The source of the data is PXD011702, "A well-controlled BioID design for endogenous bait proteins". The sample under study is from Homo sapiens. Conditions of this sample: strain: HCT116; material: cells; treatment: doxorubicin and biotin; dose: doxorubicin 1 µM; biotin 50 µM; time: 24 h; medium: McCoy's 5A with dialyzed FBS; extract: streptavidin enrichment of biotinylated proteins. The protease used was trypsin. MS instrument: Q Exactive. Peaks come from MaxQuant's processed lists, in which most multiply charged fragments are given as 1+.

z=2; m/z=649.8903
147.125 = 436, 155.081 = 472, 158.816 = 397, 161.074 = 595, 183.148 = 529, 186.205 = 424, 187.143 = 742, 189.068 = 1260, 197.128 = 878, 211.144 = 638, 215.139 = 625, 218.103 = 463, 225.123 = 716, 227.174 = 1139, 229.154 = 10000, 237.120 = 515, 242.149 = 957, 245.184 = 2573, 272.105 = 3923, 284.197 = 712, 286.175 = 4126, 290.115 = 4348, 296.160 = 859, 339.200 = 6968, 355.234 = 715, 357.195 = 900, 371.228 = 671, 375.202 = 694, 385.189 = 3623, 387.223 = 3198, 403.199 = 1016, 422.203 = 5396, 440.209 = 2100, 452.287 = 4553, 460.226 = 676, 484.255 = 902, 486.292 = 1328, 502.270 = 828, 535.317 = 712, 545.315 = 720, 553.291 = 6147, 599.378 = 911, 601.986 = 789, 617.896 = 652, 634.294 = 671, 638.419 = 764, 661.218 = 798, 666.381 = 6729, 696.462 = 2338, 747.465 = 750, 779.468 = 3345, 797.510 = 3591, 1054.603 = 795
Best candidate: GMTLVTPLQLLL
Confidence in the match: 99%
Mods: none
Monoisotopic mass: 1297.7679 Da
Error: -1.5 ppm
Backbone bonds with an ion: 6 of 11
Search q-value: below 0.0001
Protein match: ATP-dependent RNA helicase A (DHX9, Q08211)
Neutral mass: 1297.766 Da
Peptide ends: one end was not made by the enzyme
Order not fixed by the main ion series: G1-M2, P7-L10
Peaks accounted for: {"int(PLQ)": 339.200, "int(PLQL)": 452.287, "b3+": 290.115, "b3-H2O+": 272.105, "b4-H2O+": 385.189, "y7+": 797.510, "y2+": 245.184, "y6+": 696.462, "b2+": 189.068, "y2-H2O+": 227.174, "b4+": 403.199, "b5-H2O+": 484.255, "b5+": 502.270, "int(LQL)": 355.234, "a4+": 375.202, "a2+": 161.074}